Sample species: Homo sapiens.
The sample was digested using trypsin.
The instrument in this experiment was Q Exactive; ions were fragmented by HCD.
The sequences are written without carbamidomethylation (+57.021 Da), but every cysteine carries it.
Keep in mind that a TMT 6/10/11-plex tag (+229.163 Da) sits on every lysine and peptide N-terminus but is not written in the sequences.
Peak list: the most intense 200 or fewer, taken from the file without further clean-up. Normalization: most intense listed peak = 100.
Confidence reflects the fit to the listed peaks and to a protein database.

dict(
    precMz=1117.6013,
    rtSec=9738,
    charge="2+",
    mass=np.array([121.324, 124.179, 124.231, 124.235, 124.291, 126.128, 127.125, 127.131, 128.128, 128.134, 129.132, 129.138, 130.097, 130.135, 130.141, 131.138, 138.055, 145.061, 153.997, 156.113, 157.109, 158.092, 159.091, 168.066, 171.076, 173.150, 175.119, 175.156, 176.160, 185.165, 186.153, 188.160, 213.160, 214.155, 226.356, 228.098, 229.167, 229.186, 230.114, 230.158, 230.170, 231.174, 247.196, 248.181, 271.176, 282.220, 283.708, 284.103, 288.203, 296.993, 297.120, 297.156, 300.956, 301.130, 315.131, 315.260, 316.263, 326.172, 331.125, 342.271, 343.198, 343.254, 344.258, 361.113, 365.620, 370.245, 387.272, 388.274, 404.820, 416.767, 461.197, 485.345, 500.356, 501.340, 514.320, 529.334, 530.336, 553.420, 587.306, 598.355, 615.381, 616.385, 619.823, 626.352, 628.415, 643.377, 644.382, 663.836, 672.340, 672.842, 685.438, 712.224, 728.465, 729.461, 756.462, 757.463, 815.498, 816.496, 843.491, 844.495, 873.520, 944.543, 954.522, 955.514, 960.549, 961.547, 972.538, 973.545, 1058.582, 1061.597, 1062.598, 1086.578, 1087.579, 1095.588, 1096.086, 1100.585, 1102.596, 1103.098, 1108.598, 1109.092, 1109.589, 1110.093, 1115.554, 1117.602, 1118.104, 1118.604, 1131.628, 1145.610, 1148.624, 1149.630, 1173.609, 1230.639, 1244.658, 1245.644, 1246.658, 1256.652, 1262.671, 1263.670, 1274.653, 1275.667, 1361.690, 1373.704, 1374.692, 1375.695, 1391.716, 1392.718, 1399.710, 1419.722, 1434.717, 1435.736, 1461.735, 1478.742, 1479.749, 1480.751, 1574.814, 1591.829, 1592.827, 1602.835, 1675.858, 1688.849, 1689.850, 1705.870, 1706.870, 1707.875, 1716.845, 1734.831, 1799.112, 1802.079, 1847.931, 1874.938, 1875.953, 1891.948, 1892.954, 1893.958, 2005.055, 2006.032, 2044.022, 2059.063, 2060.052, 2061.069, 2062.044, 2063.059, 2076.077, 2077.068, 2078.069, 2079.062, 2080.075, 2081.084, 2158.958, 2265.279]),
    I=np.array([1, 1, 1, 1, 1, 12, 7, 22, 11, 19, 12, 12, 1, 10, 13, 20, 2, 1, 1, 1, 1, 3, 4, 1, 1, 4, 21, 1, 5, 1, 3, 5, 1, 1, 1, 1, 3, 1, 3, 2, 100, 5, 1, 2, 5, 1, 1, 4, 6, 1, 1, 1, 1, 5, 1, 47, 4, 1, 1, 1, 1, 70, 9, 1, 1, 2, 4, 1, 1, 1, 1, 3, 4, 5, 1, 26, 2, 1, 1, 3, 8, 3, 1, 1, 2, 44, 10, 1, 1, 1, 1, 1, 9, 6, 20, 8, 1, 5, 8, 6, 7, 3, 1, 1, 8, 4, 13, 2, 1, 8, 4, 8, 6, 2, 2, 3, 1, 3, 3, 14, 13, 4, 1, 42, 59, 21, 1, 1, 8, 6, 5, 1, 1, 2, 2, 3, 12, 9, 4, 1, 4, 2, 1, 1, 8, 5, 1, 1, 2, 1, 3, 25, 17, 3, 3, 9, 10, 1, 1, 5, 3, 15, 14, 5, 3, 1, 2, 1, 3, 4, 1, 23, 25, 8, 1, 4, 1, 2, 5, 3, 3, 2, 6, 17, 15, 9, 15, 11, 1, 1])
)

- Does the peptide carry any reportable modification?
  No, none.

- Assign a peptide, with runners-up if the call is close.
  1. IWNLSENSTSGSTQLVLR, 99%

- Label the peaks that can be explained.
  tag ion 230.170, b1+ 343.254, precursor++ isotope 1118.104, a1+ 315.260, b3+ 643.377, precursor++ 1117.602, b2+ 529.334, y14+ 1478.742, y17+ isotope 1892.954, y17+ 1891.948, reporter ion 127.131, y1+ 175.119, precursor++ 2nd isotope 1118.604, reporter ion 131.138, b4+ 756.462, reporter ion 128.134, y14+ isotope 1479.749, y16+ 1705.870, y16+ isotope 1706.870, precursor-NH3++ 1109.092, precursor-NH3++ isotope 1109.589, reporter ion 130.141, b6+ 972.538, reporter ion 129.132, reporter ion 129.138, reporter ion 126.128, y12+ 1262.671, reporter ion 128.128, reporter ion 130.135, y15+ isotope 1592.827, b3+ isotope 644.382, a4+ 728.465, y15+ 1591.829, y12+ isotope 1263.670, b1+ isotope 344.258, y17+ 2nd isotope 1893.958, y9+ 960.549, y13+ 1391.716, y11+ 1148.624, b7+ 1086.578, b4+ isotope 757.463, a3+ 615.381, y10+ 1061.597, b5+ 843.491, reporter ion 127.125, y8+ 873.520, b7+ isotope 1087.579, y2+ 288.203, y11+ isotope 1149.630, b5+ isotope 844.495, tag ion isotope 231.174, y13+ isotope 1392.718, a2+ 501.340, b8+ 1173.609, y7+ 816.496, y2-NH3+ 271.176, y16+ 2nd isotope 1707.875, y16-NH3+ 1688.849, int. WN 301.130, a1+ isotope 316.263, y3+ 387.272, y4+ 500.356, y17-NH3+ 1874.938, precursor-NH3++ 2nd isotope 1110.093, y9+ isotope 961.547, b9+ 1274.653, imm. W 159.091, b10+ 1361.690, y10+ isotope 1062.598, a3+ isotope 616.385, int. TQ 230.114, a6+ 944.543, b9-H2O+ 1256.652, b14-H2O+ 1716.845, b15+ 1847.931, y16-NH3+ isotope 1689.850, y15-NH3+ 1574.814, precursor-H2O++ 1108.598, y14+ 2nd isotope 1480.751, y1-NH3+ 158.092, b2+ isotope 530.336, y12-NH3+ 1245.644, y13-H2O+ 1373.704, y3-NH3+ 370.245, a9+ 1246.658, b6+ isotope 973.545, y5+ 628.415, y17-NH3+ isotope 1875.953, int. LV 213.160, b9+ isotope 1275.667, int. TQL 343.198, b3-NH3+ 626.352, y12-H2O+ 1244.658, a5+ 815.498, y3+ isotope 388.274, b6-H2O+ 954.522, a8+ 1145.610, int. SEN 331.125, a7+ 1058.582, int. SG 145.061, int. LV-CO 185.165, y1-H2O+ 157.109